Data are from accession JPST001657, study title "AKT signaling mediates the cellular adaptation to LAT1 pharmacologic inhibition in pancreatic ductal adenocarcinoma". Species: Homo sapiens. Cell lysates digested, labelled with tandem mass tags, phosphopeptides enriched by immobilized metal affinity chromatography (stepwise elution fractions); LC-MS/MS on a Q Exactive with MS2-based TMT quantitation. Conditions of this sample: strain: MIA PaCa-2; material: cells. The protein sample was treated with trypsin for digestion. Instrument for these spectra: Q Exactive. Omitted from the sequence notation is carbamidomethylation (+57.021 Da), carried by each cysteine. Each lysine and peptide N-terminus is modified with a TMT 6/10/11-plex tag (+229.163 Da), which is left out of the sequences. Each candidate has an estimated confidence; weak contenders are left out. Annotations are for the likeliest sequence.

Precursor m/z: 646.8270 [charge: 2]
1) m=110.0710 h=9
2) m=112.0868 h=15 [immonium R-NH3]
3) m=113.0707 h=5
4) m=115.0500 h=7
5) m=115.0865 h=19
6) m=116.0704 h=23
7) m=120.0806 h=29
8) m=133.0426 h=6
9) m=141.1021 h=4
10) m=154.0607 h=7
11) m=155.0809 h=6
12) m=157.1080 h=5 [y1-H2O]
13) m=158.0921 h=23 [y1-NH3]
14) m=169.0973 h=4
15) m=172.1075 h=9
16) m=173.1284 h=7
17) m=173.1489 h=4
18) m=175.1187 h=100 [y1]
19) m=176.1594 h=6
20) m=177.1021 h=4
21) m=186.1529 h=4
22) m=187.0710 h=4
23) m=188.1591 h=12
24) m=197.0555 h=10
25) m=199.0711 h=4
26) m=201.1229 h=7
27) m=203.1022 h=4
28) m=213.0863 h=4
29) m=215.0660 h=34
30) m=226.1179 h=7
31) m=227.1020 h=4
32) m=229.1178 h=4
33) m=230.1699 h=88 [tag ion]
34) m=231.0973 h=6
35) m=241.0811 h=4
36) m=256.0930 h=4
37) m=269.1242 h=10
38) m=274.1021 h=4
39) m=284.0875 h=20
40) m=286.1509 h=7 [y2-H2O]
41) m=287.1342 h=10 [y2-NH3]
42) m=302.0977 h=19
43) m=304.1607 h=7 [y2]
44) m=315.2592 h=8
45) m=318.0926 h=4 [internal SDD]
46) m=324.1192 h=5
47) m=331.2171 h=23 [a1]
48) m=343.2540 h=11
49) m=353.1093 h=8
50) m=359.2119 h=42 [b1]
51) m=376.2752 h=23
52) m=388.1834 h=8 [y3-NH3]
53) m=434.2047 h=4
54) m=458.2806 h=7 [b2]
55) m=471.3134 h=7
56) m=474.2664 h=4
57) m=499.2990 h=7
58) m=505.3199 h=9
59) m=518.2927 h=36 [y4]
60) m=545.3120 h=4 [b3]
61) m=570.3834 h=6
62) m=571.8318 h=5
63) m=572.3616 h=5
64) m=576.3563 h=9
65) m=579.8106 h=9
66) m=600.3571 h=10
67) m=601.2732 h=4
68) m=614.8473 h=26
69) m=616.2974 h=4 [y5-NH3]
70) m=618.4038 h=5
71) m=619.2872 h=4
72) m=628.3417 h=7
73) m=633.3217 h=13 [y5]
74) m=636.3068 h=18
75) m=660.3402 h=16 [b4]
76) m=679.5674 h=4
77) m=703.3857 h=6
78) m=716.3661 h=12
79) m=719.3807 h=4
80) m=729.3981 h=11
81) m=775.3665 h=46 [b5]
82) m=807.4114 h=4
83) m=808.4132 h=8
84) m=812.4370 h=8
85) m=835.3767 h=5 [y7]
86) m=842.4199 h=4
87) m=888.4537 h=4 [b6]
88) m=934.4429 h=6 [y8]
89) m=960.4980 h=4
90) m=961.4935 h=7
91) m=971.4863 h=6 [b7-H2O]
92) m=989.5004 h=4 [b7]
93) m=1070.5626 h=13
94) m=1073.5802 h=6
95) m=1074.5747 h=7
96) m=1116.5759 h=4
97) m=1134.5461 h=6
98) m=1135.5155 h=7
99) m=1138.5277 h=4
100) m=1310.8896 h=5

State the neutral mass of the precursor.
Taking the proton mass 1.00728 off the m/z and then multiplying by 2 gives 1291.639 Da.

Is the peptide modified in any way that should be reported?
Yep: deamidation on Q1.

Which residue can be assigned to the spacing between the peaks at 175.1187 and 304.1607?
The distance between the peaks is 129.0420, which fits the residue mass of glutamate (E), 129.0426.

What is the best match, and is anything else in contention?
Q[+0.9840]VSDDLTER - near certain, 99%

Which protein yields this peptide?
Prohibitin 1 (PHB1, P35232), residues 149 to 157.

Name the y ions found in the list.
y1, y2, y4, y5, y7 and y8.